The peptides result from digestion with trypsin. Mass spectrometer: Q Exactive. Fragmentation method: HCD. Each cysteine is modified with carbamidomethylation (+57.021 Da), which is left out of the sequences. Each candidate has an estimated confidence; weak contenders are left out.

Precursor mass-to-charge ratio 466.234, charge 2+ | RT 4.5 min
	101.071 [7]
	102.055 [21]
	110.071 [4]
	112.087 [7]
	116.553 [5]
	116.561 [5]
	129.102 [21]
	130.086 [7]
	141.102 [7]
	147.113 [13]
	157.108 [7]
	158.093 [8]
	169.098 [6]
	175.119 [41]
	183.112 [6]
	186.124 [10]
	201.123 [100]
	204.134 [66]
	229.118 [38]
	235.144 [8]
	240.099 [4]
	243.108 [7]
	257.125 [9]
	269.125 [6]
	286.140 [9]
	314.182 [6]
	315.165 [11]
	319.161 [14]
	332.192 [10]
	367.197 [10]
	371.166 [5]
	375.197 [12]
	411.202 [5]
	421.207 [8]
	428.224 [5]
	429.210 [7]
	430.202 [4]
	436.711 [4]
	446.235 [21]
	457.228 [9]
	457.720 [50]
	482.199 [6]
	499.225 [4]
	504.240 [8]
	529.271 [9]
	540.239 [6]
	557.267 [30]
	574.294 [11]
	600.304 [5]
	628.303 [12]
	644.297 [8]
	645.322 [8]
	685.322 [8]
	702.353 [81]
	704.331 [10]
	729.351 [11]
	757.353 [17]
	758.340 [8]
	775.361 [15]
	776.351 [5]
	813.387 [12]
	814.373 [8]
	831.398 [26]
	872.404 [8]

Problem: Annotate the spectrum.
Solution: 175.119: y1 +R, 375.197: y3 +AE, 504.240: y4 +E, 704.331: y6 +AE, 775.361: y7 +A, 428.224: b4, 557.267: b5 +E, 628.303: b6 +A, 757.353: b7 +E, 157.108: y1-H2O, 158.093: y1-NH3, 758.340: y7-NH3, 411.202: b4-NH3, 540.239: b5-NH3, 529.271: a5, 729.351: a7, 457.228: precursor-H2O²⁺, 457.720: precursor-NH3²⁺, 102.055: immonium E, 112.087: immonium R-NH3

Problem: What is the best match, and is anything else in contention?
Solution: RAAEEAER
How sure: 0.95
Also possible: nothing close
Likely interfering peptide: VEGAQNQGK (2+, m/z 465.74): 147.113: y1, 204.134: y2, 229.118: b2, 286.140: b3, 332.192: y3, 446.235: y4, 574.294: y5, 702.353: y7, 831.398: y8